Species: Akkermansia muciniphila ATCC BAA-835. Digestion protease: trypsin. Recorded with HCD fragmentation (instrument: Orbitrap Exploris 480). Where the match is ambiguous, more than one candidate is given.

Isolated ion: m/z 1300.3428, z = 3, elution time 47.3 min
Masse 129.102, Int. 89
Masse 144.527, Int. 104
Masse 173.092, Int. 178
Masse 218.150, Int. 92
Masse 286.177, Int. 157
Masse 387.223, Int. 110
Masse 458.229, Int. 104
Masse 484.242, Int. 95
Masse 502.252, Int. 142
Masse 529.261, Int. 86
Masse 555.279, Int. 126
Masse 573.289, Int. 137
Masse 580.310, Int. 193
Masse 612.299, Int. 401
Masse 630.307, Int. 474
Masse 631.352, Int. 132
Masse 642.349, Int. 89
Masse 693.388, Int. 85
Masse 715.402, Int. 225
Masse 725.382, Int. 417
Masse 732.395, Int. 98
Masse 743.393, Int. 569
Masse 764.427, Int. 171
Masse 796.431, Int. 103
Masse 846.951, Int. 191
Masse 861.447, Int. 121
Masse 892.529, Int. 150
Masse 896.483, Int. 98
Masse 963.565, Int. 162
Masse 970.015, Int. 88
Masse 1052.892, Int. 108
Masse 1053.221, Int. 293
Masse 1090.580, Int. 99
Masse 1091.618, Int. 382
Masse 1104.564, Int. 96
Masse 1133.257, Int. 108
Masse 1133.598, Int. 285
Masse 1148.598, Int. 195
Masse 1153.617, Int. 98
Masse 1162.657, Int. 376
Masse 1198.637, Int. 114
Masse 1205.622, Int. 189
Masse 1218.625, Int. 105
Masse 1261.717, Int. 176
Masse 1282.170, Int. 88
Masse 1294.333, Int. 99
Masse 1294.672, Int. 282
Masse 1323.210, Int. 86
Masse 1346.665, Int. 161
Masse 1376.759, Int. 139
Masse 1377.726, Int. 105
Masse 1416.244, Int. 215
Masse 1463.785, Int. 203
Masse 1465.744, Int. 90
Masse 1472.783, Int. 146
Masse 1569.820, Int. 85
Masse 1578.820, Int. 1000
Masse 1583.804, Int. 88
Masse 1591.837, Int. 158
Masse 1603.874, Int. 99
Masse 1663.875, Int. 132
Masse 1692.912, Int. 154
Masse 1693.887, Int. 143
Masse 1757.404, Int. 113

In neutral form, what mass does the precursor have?
Result 3898.007 Da; calc: (m/z − 1.00728) × 3.

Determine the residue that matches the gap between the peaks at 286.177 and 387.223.
Here the gap is 101.046, a match for threonine (T) with its residue mass of 101.048.

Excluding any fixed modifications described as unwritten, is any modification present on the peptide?
No reportable modification.

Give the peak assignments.
ion	m/z
y1-H2O	129.102
b2	173.092
y2	218.150
b3	286.177
b4	387.223
b5-H2O	484.242
b5	502.252
b6-H2O	555.279
b6	573.289
y5	580.310
b7-H2O	612.299
b7	630.307
y6	693.388
a8	715.402
b8-H2O	725.382
y15^2	732.395
b8	743.393
y7	764.427
y17^2	796.431
y18^2	846.951
y8	892.529
y19^2	896.483
y9	963.565
y20^2	970.015
y11	1091.618
y24^2	1148.598
y12	1162.657
b25^2	1218.625
y13	1261.717
precursor-H2O^3	1294.333
precursor-NH3^3	1294.672
y27^2	1323.210
y14	1376.759
y29^2	1416.244
y15	1463.785
y30^2	1472.783
y32-H2O^2	1569.820
y32^2	1578.820
y17	1591.837
y34^2	1663.875
y18	1692.912

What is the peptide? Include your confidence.
TALTDAGLPDIGEHLVGQTAFVTGASDVAGAAKAINTFAK
Match probability: 99%
Not ruled out: none

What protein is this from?
Large ribosomal subunit protein uL10 (rplJ, B2UQY4), residues 59 to 98.

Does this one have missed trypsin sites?
Missed cleavages: 1; C-terminal to K33.

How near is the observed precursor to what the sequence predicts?
Since the calculated m/z is 1300.3444, the error works out to -1.2 ppm.

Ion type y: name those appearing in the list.
y2, y5, y6, y7, y8, y9, y11, y12, y13, y14, y15, y17, y18, y19, y20, y24, y27, y29, y30, y32 and y34.